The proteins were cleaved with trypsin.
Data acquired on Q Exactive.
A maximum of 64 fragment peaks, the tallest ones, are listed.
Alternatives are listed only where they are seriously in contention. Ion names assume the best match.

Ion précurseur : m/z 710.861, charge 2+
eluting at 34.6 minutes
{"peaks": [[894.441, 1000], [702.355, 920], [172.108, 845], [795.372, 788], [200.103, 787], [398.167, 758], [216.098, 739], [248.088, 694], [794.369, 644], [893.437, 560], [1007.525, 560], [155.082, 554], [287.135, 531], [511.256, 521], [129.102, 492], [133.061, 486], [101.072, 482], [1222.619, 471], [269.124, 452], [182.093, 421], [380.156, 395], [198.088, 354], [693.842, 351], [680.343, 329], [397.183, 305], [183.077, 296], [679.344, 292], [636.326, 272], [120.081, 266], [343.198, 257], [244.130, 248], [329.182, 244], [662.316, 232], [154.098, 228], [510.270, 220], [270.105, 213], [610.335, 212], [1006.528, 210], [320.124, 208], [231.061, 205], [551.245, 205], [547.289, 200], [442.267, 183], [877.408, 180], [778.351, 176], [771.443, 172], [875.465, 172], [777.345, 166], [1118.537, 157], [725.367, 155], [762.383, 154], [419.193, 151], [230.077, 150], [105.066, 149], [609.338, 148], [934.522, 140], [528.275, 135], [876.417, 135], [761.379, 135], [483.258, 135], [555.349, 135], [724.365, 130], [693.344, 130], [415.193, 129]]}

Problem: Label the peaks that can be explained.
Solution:
* 133.061 = y1
* 248.088 = y2
* 551.245 = y5
* 679.344 = y6
* 794.369 = y7
* 893.437 = y8
* 1006.528 = y9
* 200.103 = b2
* 287.135 = b3
* 415.193 = b4
* 528.275 = b5
* 230.077 = y2-H2O
* 231.061 = y2-NH3
* 662.316 = y6-NH3
* 777.345 = y7-NH3
* 876.417 = y8-NH3
* 182.093 = b2-H2O
* 183.077 = b2-NH3
* 269.124 = b3-H2O
* 270.105 = b3-NH3
* 397.183 = b4-H2O
* 398.167 = b4-NH3
* 510.270 = b5-H2O
* 511.256 = b5-NH3
* 609.338 = b6-H2O
* 724.365 = b7-H2O
* 636.326 = b12-NH3(2+)
* 101.072 = a1
* 172.108 = a2
* 198.088 = internal SQ-H2O
* 216.098 = internal SQ
* 244.130 = internal DK
* 320.124 = internal GFD
* 329.182 = internal SQL
* 343.198 = internal VDK
* 419.193 = internal VGFD
* 442.267 = internal VDKV
* 120.081 = imm(F)

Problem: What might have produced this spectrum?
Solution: QASQLVDKVGFDN
Estimated probability: 0.99

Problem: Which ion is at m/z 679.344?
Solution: m/z 679.344 is assigned as y6, that is, the last 6 residues (KVGFDN), charge 1+.